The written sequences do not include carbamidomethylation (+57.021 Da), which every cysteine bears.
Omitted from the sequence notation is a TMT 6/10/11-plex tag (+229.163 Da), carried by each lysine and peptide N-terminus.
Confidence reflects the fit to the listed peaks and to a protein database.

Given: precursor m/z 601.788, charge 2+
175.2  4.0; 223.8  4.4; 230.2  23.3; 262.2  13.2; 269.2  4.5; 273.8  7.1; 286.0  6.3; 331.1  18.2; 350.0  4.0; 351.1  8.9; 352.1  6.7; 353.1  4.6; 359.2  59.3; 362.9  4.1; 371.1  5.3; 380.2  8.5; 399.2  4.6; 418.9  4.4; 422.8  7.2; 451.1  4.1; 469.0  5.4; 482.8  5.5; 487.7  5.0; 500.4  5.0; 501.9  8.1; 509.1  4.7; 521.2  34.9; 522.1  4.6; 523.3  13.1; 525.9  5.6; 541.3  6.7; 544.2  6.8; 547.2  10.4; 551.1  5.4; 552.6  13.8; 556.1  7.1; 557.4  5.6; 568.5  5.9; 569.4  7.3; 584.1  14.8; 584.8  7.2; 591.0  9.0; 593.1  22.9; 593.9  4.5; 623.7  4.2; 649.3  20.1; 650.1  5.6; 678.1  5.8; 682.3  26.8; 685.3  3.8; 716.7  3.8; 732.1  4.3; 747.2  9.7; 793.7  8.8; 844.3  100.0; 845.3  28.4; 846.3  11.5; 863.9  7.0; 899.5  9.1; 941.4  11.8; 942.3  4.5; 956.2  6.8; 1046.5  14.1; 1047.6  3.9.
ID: EPPEGCER
Assignment confidence: 98%
Modified residues: only the fixed ones
Share of listed intensity explained: 47%
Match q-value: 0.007
Observed mass: 1201.561 Da
Matched peaks: y1 (175.2), y2-H2O (286.0), a1 (331.1), b1 (359.2), y7²⁺ (422.8), y4 (521.2), y4 isotope (522.1), precursor-H2O²⁺ (593.1), b4 (682.3), y6 (747.2), y7 (844.3), y7 isotope (845.3), b6 (899.5)

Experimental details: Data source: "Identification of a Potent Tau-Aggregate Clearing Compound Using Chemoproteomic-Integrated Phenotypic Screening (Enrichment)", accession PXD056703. The sample originates from Homo sapiens. Sample conditions: strain: SH-SY5Y; material: cell lysate; extract: streptavidin enrichment of probe-labelled proteins. Protease used: trypsin. Acquired on Orbitrap Fusion Lumos with CID. Fragment tolerance: 0.5 m/z.